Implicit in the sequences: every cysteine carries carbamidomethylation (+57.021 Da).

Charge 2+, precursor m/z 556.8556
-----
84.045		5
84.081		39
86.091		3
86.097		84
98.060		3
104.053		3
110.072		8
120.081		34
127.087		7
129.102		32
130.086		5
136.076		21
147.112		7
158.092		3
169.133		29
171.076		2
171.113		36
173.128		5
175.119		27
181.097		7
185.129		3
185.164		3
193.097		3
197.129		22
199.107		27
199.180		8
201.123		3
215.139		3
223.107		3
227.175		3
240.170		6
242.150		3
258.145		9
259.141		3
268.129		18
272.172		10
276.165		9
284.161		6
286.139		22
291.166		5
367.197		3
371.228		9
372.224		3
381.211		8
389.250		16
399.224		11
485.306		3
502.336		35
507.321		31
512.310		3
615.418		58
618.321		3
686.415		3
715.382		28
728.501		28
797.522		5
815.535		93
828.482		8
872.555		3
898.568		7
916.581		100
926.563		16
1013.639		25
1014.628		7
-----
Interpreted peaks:
- 175.119: y1
- 276.165: y2
- 389.250: y3
- 502.336: y4
- 615.418: y5
- 728.501: y6
- 815.535: y7
- 916.581: y8
- 1013.639: y9
- 507.321: y9^2
- 197.129: b2
- 158.092: y1-NH3
- 259.141: y2-NH3
- 372.224: y3-NH3
- 485.306: y4-NH3
- 797.522: y7-H2O
- 898.568: y8-H2O
- 367.197: b4-H2O
- 169.133: a2
- 171.113: int. PT-CO
- 173.128: int. SL-CO
- 181.097: int. PT-H2O
- 199.107: int. PT
- 199.180: int. LL-CO
- 201.123: int. SL
- 215.139: int. LT
- 227.175: int. LL
- 512.310: int. PTSLL
- 86.097: imm(L/I)
Peptide call: VPTSLLLLTR [99%]
Formula: C51H93N13O14; Calculated mass: 1111.6965 Da; Share of listed intensity explained: 66%; Cleavages seen: 9 of 9
Likely also present: DGLLPPVMSGK, 2+, precursor 557.30. Ions: y1 147.112, b3 286.139, y3 291.166, b4 399.224, y7 715.382

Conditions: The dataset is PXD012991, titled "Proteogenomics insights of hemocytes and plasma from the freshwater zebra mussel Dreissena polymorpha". The sample was obtained from Dreissena polymorpha. Digested with trypsin. Measured on Q Exactive.